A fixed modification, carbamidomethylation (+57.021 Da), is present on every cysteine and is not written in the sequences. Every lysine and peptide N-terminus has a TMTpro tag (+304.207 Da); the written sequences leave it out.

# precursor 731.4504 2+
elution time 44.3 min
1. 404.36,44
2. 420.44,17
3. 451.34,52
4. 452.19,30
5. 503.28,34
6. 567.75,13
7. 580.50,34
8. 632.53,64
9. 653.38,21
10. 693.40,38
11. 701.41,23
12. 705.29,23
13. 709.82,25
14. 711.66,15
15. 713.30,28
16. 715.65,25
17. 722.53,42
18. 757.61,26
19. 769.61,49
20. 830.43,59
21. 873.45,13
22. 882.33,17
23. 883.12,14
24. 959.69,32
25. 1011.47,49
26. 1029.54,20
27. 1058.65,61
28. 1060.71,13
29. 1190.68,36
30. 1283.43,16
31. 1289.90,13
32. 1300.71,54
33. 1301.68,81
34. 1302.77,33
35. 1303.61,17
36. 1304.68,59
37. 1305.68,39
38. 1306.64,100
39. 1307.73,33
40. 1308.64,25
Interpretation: VVEHLEK [99%]
PTMs: only the fixed ones
Calculated monoisotopic mass: 1460.8848 Da
Error: +1.0 ppm
Bonds covered: 6 of 6
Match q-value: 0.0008
Precursor neutral mass: 1460.886 Da
Residues whose order the peaks leave open: none
Fragment matches:
1. 404.36,44 b1
2. 420.44,17 ?
3. 451.34,52 y1
4. 452.19,30 ?
5. 503.28,34 b2
6. 567.75,13 ?
7. 580.50,34 y2
8. 632.53,64 b3
9. 653.38,21 ?
10. 693.40,38 y3
11. 701.41,23 ?
12. 705.29,23 ?
13. 709.82,25 ?
14. 711.66,15 ?
15. 713.30,28 ?
16. 715.65,25 ?
17. 722.53,42 p-H2O 2+
18. 757.61,26 ?
19. 769.61,49 b4
20. 830.43,59 y4
21. 873.45,13 ?
22. 882.33,17 b5
23. 883.12,14 ?
24. 959.69,32 y5
25. 1011.47,49 b6
26. 1029.54,20 ?
27. 1058.65,61 y6
28. 1060.71,13 ?
29. 1190.68,36 ?
30. 1283.43,16 ?
31. 1289.90,13 ?
32. 1300.71,54 ?
33. 1301.68,81 ?
34. 1302.77,33 ?
35. 1303.61,17 ?
36. 1304.68,59 ?
37. 1305.68,39 ?
38. 1306.64,100 ?
39. 1307.73,33 ?
40. 1308.64,25 ?

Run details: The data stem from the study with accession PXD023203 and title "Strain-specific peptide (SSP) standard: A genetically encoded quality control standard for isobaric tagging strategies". Sample from Mus musculus. Experimental condition: material: liver; mixed channels: liver from 8 mouse strains (129S1/SvImJ, A/J, C57BL/6J, CAST/EiJ, NOD/ShiLtJ, NZO/HlLtJ, PWK/PhJ, WSB/EiJ). The protein sample was treated with trypsin for digestion. The instrument was Orbitrap Eclipse, and the fragmentation method was CID. Low-resolution MS/MS; allow 0.5 m/z on fragment masses.